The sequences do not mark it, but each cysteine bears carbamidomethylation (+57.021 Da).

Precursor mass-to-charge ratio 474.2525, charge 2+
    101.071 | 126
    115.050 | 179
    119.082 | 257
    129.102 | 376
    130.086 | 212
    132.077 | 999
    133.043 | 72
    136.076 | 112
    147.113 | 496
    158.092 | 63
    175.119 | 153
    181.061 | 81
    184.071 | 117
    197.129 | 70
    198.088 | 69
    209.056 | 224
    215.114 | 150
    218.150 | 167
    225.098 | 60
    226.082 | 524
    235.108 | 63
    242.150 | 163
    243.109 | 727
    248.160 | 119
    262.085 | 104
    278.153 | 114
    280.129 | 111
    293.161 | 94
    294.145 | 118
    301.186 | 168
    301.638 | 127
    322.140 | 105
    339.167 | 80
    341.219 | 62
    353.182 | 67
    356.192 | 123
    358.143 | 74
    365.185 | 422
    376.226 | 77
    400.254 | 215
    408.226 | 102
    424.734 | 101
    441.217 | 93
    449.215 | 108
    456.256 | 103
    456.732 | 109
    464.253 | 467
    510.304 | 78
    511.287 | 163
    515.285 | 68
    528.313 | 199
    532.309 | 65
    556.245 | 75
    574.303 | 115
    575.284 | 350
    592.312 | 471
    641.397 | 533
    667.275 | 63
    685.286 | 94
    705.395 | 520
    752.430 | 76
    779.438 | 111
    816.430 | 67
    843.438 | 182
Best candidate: NQLQVM[Oxidation]AK
ID confidence: 0.99
Modifications: oxidation on M6 | Formula: C39H70N12O13S | Precursor mass error: -0.2 ppm | Bonds covered: 6 of 7 | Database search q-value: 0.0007 | From protein: Uncharacterized protein (apoe.S, A0A974CCW9) | Taxon: Xenopus laevis | Precursor neutral mass: 946.490 Da | Order taken from the database: N1-Q2
Matched peaks:
b2: 243.109
y6-CH4SO: 641.397
b2-NH3: 226.082
y6: 705.395
y1: 147.113
y5: 592.312
y4: 464.253
y3: 365.185
y1-H2O: 129.102
y5-NH3: 575.284
y4-CH4SO: 400.254
y1-NH3: 130.086
y5-CH4SO: 528.313
y3-CH4SO: 301.186
y2: 218.150
int QL: 242.150
a2: 215.114
Imm-Q: 101.071
b3: 356.192
b3-NH3: 339.167
y7-NH3: 816.430
int LQV: 341.219
b2-H2O: 225.098

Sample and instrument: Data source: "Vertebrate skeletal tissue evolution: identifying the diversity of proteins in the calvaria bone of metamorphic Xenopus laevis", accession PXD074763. Organism of origin: Xenopus laevis. Experimental condition: material: calvaria bone (frontoparietal); time: stage NF60 (metamorphic tadpole). The proteins had been digested by trypsin. Instrument and fragmentation method: Q Exactive HF-X, HCD.